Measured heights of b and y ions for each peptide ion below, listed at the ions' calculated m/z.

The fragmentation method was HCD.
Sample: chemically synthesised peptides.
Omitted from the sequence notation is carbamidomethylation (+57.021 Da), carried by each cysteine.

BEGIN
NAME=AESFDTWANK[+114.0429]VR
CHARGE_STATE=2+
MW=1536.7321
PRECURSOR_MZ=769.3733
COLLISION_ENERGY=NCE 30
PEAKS
productMz:175.119, intensity:0.29, label:y1
productMz:201.087, intensity:0.44, label:b2
productMz:274.187, intensity:0.25, label:y2
productMz:288.119, intensity:0.29, label:b3
productMz:516.325, intensity:0.10, label:y3
productMz:550.214, intensity:0.08, label:b5
productMz:625.817, intensity:0.06, label:y9++
productMz:630.368, intensity:0.43, label:y4
productMz:651.262, intensity:0.07, label:b6
productMz:669.333, intensity:0.08, label:y10++
productMz:701.405, intensity:1.00, label:y5
productMz:887.485, intensity:0.88, label:y6
productMz:988.532, intensity:0.60, label:y7
productMz:1103.559, intensity:0.94, label:y8
productMz:1250.628, intensity:0.19, label:y9
productMz:1337.660, intensity:0.21, label:y10
END

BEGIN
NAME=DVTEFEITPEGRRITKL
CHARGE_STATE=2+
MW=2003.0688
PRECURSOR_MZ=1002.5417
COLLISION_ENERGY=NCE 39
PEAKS
productMz:215.103, intensity:1.00, label:b2
productMz:260.197, intensity:0.14, label:y2
productMz:316.150, intensity:0.55, label:b3
productMz:445.193, intensity:0.43, label:b4
productMz:535.327, intensity:0.16, label:y9++
productMz:585.851, intensity:0.17, label:y10++
productMz:630.430, intensity:0.16, label:y5
productMz:642.393, intensity:0.31, label:y11++
productMz:706.915, intensity:0.10, label:y12++
productMz:780.449, intensity:0.16, label:y13++
productMz:843.552, intensity:0.26, label:y7
productMz:936.994, intensity:0.16, label:b16++
productMz:945.028, intensity:0.31, label:y16++
productMz:1069.648, intensity:0.14, label:y9
productMz:1170.695, intensity:0.14, label:y10
END

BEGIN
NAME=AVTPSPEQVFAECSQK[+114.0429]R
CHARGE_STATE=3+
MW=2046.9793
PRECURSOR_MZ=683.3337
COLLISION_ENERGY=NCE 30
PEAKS
productMz:171.113, intensity:0.95, label:b2
productMz:175.119, intensity:0.20, label:y1
productMz:272.160, intensity:0.41, label:b3
productMz:273.161, intensity:0.05, label:y3++
productMz:396.693, intensity:0.17, label:y5++
productMz:417.257, intensity:0.12, label:y2
productMz:461.214, intensity:0.07, label:y6++
productMz:496.733, intensity:0.07, label:y7++
productMz:545.315, intensity:0.14, label:y3
productMz:570.267, intensity:0.11, label:y8++
productMz:632.347, intensity:0.48, label:y4
productMz:748.352, intensity:0.07, label:y11++
productMz:792.378, intensity:0.76, label:y5
productMz:796.878, intensity:1.00, label:y12++
productMz:840.394, intensity:0.29, label:y13++
productMz:888.920, intensity:0.87, label:y14++
productMz:909.468, intensity:0.04, label:b9
productMz:921.421, intensity:0.57, label:y6
productMz:939.444, intensity:0.38, label:y15++
productMz:992.458, intensity:0.74, label:y7
productMz:1139.526, intensity:0.71, label:y8
productMz:1238.595, intensity:0.21, label:y9
productMz:1366.653, intensity:0.09, label:y10
productMz:1592.749, intensity:0.04, label:y12
END

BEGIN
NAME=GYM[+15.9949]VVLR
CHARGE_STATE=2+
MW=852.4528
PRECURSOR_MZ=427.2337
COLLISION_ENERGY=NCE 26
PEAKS
productMz:175.119, intensity:0.16, label:y1
productMz:221.092, intensity:0.29, label:b2
productMz:288.203, intensity:0.19, label:y2
productMz:317.191, intensity:0.31, label:y5++
productMz:368.127, intensity:0.27, label:b3
productMz:387.271, intensity:0.50, label:y3
productMz:398.723, intensity:0.11, label:y6++
productMz:467.196, intensity:0.05, label:b4
productMz:486.340, intensity:0.98, label:y4
productMz:566.264, intensity:0.02, label:b5
productMz:633.375, intensity:1.00, label:y5
END

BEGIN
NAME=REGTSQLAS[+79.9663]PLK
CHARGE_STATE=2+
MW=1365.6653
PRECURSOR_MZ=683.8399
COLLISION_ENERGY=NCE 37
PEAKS
productMz:147.113, intensity:0.70, label:y1
productMz:260.197, intensity:0.22, label:y2
productMz:286.151, intensity:0.08, label:b2
productMz:330.159, intensity:0.05, label:b6++
productMz:357.250, intensity:0.53, label:y3
productMz:386.701, intensity:0.06, label:b7++
productMz:444.220, intensity:0.10, label:b4
productMz:531.252, intensity:0.16, label:b5
productMz:659.311, intensity:1.00, label:b6
productMz:772.395, intensity:0.95, label:b7
productMz:843.432, intensity:0.42, label:b8
END

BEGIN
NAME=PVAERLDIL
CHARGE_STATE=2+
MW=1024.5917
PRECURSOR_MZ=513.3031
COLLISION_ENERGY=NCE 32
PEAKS
productMz:132.102, intensity:0.06, label:y1
productMz:197.128, intensity:0.17, label:b2
productMz:245.186, intensity:0.02, label:y2
productMz:268.166, intensity:0.03, label:b3
productMz:391.214, intensity:0.31, label:b7++
productMz:447.756, intensity:0.04, label:b8++
productMz:629.398, intensity:0.04, label:y5
productMz:758.441, intensity:0.08, label:y6
productMz:781.420, intensity:0.24, label:b7
productMz:829.478, intensity:1.00, label:y7
productMz:894.504, intensity:0.07, label:b8
productMz:928.546, intensity:0.46, label:y8
END